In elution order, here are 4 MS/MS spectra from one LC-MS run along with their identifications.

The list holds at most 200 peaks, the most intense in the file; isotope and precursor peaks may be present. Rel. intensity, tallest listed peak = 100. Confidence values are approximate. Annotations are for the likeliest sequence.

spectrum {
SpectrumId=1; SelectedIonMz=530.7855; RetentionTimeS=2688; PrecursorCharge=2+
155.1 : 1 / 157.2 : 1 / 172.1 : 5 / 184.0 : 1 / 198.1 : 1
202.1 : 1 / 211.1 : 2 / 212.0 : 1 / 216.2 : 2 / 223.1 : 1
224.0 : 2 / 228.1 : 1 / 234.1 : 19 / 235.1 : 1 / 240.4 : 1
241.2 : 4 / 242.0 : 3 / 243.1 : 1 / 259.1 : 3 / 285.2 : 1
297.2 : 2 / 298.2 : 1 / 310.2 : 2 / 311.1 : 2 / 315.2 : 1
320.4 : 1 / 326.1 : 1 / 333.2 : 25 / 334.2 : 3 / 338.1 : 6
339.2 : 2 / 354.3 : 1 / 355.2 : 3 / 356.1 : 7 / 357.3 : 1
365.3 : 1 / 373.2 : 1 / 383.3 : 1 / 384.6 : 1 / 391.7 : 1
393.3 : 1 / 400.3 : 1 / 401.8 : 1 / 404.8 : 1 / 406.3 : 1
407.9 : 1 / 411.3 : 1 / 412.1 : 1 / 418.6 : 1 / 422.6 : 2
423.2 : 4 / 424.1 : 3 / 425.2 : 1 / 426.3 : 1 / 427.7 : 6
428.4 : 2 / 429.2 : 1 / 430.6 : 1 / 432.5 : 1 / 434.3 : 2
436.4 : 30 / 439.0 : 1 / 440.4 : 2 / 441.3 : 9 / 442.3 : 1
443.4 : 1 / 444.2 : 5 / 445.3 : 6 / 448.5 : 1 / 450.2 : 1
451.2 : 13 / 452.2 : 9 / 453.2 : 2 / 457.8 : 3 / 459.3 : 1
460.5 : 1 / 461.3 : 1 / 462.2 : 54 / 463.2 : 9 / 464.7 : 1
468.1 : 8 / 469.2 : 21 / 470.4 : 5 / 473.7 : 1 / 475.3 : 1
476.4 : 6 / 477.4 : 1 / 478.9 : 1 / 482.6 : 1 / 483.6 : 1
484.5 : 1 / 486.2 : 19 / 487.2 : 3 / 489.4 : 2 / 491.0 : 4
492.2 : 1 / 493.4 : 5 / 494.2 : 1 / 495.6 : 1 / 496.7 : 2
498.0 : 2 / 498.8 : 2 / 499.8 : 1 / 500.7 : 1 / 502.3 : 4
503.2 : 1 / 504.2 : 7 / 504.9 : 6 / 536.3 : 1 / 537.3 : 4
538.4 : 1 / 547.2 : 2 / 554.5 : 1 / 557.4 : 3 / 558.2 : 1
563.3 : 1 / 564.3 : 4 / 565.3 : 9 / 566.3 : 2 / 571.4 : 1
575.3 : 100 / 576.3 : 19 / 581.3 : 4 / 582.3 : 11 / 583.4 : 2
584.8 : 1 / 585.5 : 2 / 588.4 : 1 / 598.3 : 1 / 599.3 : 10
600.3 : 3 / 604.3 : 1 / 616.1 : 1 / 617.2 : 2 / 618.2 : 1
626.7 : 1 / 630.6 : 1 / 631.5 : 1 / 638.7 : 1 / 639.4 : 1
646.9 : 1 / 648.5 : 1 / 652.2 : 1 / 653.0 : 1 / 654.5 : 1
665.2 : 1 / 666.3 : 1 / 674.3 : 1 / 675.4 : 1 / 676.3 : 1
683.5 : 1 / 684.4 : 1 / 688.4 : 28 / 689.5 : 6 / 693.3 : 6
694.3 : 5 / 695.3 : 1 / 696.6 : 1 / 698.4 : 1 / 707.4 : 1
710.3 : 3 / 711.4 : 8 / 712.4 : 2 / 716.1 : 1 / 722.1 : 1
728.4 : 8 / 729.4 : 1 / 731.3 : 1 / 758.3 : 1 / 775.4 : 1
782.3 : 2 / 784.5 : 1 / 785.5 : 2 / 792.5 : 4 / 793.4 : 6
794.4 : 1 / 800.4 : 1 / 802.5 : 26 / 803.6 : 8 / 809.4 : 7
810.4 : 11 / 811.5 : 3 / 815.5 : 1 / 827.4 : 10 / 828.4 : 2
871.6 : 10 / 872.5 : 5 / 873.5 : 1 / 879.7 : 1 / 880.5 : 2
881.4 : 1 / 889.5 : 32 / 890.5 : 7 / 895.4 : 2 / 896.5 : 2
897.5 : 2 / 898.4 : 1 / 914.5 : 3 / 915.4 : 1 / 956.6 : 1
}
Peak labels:
- 172.1: b2
- 216.2: y2-H2O
- 234.1: y2
- 259.1: b3
- 333.2: y3
- 355.2: b4-H2O
- 356.1: b4-NH3
- 357.3: b4-NH3 M+1
- 436.4: y8-H2O^2+
- 444.2: y4-H2O
- 462.2: y4
- 463.2: y4 M+1
- 468.1: b5-H2O
- 469.2: b5-NH3
- 470.4: b5-NH3 M+1
- 486.2: b5
- 487.2: b5 M+1
- 502.3: y9^2+
- 557.4: y5-H2O
- 558.2: y5-H2O M+1
- 575.3: y5
- 576.3: y5 M+1
- 581.3: b6-H2O
- 582.3: b6-NH3
- 583.4: b6-NH3 M+1
- 599.3: b6
- 600.3: b6 M+1
- 688.4: y6
- 689.5: y6 M+1
- 710.3: b7-H2O
- 711.4: b7-NH3
- 712.4: b7-NH3 M+1
- 728.4: b7
- 729.4: b7 M+1
- 802.5: y7
- 803.6: y7 M+1
- 809.4: b8-H2O
- 810.4: b8-NH3
- 811.5: b8-NH3 M+1
- 827.4: b8
- 828.4: b8 M+1
- 889.5: y8
- 890.5: y8 M+1
- 896.5: b9-H2O
- 914.5: b9
- 915.4: b9 M+1
Best match: GNSNILEVSK - 0.99
PTMs: none
Bond coverage: 9 of 9
Order taken from the database: none

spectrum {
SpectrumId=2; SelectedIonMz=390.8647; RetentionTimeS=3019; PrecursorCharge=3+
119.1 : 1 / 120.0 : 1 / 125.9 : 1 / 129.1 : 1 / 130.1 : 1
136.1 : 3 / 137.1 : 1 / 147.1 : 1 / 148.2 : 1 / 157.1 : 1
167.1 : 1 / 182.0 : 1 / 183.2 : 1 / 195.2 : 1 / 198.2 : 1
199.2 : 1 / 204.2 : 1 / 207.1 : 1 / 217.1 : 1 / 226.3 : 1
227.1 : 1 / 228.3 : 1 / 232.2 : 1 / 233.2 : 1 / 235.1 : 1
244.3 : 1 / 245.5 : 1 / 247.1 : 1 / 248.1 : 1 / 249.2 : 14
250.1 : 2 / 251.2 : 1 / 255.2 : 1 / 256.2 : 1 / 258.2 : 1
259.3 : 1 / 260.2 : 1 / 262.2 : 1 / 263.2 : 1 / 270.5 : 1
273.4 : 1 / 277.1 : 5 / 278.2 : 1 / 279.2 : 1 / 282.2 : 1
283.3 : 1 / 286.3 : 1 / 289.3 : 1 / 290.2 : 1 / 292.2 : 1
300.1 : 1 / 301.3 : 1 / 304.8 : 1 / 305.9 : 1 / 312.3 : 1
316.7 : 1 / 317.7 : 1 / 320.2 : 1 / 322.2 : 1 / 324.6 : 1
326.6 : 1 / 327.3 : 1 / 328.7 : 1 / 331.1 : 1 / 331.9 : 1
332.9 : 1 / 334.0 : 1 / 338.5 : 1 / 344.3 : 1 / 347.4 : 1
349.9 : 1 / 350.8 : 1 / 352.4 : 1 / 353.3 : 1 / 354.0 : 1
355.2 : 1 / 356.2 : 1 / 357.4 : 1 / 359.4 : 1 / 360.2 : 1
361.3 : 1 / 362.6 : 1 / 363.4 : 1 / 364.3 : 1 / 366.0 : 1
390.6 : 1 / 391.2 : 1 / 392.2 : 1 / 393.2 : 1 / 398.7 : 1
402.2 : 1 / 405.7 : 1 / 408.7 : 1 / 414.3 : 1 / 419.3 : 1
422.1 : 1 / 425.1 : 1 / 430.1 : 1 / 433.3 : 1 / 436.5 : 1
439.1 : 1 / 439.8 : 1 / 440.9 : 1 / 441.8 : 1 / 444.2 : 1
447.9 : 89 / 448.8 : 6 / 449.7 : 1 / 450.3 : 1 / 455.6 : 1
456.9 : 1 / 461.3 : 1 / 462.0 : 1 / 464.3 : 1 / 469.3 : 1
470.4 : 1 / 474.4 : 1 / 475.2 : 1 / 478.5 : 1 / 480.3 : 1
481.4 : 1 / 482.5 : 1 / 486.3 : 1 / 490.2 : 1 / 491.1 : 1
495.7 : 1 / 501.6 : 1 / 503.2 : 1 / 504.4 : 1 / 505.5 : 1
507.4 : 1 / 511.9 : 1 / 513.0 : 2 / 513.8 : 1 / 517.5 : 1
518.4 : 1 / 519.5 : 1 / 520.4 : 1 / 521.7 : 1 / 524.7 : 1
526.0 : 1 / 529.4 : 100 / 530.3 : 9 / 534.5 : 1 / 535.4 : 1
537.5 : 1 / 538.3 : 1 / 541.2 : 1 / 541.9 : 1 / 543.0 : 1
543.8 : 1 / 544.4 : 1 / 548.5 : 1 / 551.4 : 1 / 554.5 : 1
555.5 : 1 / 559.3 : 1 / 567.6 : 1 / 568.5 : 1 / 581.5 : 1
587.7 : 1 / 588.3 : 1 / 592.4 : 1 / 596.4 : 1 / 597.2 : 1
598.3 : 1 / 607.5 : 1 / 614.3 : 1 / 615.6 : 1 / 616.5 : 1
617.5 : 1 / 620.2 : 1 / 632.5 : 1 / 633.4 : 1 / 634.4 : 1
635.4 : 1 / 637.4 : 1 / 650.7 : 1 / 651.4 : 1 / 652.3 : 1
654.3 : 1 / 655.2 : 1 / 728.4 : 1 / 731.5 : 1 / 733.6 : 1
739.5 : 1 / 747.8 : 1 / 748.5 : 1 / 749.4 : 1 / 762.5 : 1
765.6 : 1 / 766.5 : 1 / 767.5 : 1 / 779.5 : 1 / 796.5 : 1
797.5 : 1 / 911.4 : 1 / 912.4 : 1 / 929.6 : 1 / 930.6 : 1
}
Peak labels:
- 136.1: immonium Y
- 249.2: a2
- 277.1: b2
- 447.9: y7^2+
- 529.4: y8^2+
Best match: IYDFDRVDK - 0.90
PTMs: none
Bond coverage: 2 of 8
Order taken from the database: D3-K9

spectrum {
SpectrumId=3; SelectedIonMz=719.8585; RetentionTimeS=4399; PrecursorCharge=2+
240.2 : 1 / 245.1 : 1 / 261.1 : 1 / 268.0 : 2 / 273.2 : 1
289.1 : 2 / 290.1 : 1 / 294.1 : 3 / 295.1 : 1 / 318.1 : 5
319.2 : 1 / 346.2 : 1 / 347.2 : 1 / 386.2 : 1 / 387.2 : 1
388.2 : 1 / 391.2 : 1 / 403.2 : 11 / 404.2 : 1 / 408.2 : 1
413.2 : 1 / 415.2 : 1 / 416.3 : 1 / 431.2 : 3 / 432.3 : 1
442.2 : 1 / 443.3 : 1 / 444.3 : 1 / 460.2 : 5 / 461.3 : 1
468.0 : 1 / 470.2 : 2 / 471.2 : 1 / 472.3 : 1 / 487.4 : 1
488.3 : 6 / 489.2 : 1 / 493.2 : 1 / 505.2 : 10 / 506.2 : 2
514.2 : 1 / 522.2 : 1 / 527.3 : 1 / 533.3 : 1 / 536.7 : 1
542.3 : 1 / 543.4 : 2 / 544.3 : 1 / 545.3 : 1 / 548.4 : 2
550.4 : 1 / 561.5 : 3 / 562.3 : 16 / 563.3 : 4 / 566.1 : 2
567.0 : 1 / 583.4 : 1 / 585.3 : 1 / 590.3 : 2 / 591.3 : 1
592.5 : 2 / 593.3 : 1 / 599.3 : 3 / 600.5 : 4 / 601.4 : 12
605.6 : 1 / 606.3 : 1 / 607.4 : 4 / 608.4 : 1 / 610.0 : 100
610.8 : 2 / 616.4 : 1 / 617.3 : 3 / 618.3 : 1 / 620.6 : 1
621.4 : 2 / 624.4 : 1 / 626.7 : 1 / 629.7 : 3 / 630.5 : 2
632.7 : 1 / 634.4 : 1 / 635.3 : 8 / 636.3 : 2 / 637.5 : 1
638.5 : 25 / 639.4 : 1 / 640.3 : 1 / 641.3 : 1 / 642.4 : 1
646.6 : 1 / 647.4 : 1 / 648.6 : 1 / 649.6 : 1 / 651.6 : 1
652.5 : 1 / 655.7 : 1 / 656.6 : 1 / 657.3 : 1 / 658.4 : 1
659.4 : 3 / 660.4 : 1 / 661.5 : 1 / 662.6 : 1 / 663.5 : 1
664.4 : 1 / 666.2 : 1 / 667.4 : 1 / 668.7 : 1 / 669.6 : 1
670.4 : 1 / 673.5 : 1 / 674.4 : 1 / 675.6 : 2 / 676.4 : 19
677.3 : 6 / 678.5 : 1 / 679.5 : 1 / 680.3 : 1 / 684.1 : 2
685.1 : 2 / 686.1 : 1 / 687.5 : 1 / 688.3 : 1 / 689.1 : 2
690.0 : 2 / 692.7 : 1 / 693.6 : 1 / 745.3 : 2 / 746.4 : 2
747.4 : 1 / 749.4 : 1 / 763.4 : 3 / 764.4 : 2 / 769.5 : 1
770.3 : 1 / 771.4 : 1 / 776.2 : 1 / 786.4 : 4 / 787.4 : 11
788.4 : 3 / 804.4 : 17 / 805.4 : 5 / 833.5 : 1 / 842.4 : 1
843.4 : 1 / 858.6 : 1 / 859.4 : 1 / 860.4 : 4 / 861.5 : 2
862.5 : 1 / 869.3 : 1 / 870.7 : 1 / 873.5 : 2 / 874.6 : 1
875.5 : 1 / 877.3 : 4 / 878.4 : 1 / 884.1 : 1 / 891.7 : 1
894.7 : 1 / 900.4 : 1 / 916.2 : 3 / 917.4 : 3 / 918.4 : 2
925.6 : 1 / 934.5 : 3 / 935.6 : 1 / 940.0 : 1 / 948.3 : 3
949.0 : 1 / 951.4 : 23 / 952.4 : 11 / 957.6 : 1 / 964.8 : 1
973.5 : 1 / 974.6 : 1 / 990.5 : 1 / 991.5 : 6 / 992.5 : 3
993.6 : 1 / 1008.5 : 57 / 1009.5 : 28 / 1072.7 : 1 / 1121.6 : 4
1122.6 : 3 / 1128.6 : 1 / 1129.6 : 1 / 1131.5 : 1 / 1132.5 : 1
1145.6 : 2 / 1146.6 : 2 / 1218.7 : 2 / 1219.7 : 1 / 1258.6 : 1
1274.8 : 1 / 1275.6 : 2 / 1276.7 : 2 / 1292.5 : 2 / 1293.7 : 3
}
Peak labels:
- 294.1: y2
- 318.1: b3
- 403.2: a4
- 431.2: b4
- 432.3: b4 M+1
- 460.2: a5
- 505.2: y4
- 506.2: y4 M+1
- 562.3: y5
- 563.3: y5 M+1
- 607.4: a6
- 610.0: y11^2+
- 617.3: b6-H2O
- 618.3: b6-H2O M+1
- 635.3: b6
- 636.3: b6 M+1
- 638.5: y12^2+
- 659.4: y6-NH3
- 660.4: y6-NH3 M+1
- 676.4: y6
- 677.3: y6 M+1
- 745.3: b7-H2O
- 763.4: b7
- 764.4: b7 M+1
- 786.4: y7-H2O
- 787.4: y7-NH3
- 788.4: y7-NH3 M+1
- 804.4: y7
- 805.4: y7 M+1
- 860.4: b8-NH3
- 861.5: b8-NH3 M+1
- 877.3: b8
- 878.4: b8 M+1
- 917.4: b9-NH3
- 918.4: b9-NH3 M+1
- 951.4: y8
- 952.4: y8 M+1
- 991.5: y9-NH3
- 992.5: y9-NH3 M+1
- 1008.5: y9
- 1009.5: y9 M+1
- 1121.6: y10
- 1122.6: y10 M+1
- 1145.6: b11
- 1146.6: b11 M+1
- 1292.5: b12
Best match: YGPLGFQNGPNFK - 0.99
PTMs: none
Bond coverage: 11 of 12
Order taken from the database: P10-N11

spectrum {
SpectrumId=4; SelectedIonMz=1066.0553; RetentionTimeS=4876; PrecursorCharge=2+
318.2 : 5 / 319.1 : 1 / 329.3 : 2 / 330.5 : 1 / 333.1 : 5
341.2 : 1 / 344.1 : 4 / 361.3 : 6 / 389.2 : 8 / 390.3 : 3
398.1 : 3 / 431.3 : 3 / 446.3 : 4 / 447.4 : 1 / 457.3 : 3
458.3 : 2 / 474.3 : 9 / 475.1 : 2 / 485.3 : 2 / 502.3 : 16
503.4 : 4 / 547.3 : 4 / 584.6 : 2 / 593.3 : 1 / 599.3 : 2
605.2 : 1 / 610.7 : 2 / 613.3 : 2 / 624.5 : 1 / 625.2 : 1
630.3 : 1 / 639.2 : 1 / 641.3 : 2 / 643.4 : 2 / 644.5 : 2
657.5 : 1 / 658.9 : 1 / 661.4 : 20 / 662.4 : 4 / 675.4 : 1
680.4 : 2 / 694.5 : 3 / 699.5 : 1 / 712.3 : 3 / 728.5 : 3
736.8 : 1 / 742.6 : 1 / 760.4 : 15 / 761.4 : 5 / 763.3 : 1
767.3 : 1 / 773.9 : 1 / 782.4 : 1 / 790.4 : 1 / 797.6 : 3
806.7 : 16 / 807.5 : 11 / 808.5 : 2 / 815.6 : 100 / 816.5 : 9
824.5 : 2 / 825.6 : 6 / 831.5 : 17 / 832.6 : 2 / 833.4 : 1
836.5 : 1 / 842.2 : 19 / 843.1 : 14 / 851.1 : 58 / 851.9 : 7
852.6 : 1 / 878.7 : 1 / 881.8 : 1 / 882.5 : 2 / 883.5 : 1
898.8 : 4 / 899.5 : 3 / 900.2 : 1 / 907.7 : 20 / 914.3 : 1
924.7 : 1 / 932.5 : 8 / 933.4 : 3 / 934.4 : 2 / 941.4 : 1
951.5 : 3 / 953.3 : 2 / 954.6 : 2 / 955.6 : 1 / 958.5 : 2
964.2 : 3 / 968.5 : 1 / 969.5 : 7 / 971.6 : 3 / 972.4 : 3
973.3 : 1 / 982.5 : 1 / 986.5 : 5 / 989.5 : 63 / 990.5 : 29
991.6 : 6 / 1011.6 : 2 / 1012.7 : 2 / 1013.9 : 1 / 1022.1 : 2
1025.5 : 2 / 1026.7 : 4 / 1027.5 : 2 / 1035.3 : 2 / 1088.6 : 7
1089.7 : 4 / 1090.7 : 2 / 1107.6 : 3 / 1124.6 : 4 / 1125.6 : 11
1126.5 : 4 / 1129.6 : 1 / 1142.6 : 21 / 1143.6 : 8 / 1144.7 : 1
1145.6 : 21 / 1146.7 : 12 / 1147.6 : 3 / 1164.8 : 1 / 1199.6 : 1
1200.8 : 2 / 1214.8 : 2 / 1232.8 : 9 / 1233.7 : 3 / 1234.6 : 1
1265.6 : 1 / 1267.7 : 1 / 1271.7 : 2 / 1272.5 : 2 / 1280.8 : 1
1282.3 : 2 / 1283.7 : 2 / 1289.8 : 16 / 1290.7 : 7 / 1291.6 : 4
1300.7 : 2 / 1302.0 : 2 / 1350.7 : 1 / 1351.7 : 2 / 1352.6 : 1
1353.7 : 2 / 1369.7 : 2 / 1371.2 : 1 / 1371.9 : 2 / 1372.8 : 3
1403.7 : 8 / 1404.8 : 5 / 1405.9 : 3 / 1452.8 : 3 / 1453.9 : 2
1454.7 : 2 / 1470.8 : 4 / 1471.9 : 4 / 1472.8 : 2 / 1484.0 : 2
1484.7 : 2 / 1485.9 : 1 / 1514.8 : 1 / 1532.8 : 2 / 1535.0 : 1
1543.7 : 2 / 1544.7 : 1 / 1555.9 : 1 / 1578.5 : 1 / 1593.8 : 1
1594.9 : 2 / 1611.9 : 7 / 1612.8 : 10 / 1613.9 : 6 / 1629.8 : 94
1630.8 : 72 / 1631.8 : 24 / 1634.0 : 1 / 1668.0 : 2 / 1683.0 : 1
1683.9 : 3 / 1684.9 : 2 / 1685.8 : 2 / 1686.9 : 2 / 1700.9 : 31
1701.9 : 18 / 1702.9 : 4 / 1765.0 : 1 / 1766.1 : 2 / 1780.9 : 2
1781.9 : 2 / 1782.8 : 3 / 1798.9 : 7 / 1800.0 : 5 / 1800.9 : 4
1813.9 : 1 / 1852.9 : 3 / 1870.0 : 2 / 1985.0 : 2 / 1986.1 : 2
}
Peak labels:
- 318.2: b3
- 333.1: y3
- 431.3: b4
- 446.3: y4
- 447.4: y4 M+1
- 474.3: a5
- 502.3: b5
- 503.4: b5 M+1
- 547.3: y5
- 599.3: b6
- 643.4: y6-H2O
- 661.4: y6
- 662.4: y6 M+1
- 728.5: b7
- 760.4: y7
- 761.4: y7 M+1
- 815.6: y17^2+
- 824.5: b8-H2O
- 825.6: b8-NH3
- 831.5: y8
- 832.6: y8 M+1
- 851.1: y18^2+
- 882.5: b9-NH3
- 883.5: b9-NH3 M+1
- 899.5: b9
- 907.7: y19^2+
- 932.5: y9
- 933.4: y9 M+1
- 969.5: b10-NH3
- 971.6: y10-H2O
- 986.5: b10
- 989.5: y10
- 990.5: y10 M+1
- 1088.6: y11
- 1089.7: y11 M+1
- 1124.6: b12-H2O
- 1125.6: b12-NH3
- 1126.5: b12-NH3 M+1
- 1142.6: b12
- 1143.6: b12 M+1
- 1145.6: y12
- 1146.7: y12 M+1
- 1232.8: y13
- 1233.7: y13 M+1
- 1289.8: y14
- 1290.7: y14 M+1
- 1300.7: b14
- 1353.7: b15-H2O
- 1403.7: y15
- 1404.8: y15 M+1
- 1452.8: b16-H2O
- 1470.8: b16
- 1471.9: b16 M+1
- 1532.8: y16
- 1611.9: y17-H2O
- 1612.8: y17-NH3
- 1613.9: y17-NH3 M+1
- 1629.8: y17
- 1630.8: y17 M+1
- 1683.9: y18-NH3
- 1684.9: y18-NH3 M+1
- 1700.9: y18
- 1701.9: y18 M+1
- 1781.9: b19-NH3
- 1782.8: b19-NH3 M+1
- 1798.9: b19
- 1800.0: b19 M+1
- 1852.9: b20-NH3
- 1985.0: b21
- 1986.1: b21 M+1
Best match: GFIIAPENGSGVGTAVNTIADK - 0.99
PTMs: none
Bond coverage: 18 of 21
Order taken from the database: G1-I3, A20-D21

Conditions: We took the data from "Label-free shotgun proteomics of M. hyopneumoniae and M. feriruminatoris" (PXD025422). Species in the dataset: Mesomycoplasma hyopneumoniae 232 and Mycoplasma feriruminatoris. The sample: strain: 232; material: cells; medium: Hayflick medium without glucose with 0.5% sodium pyruvate; time: 48 h growth. The proteins were cleaved with trypsin. The instrument was LTQ Orbitrap Velos, and the fragmentation method was CID. Low-resolution MS/MS; allow 0.5 m/z on fragment masses.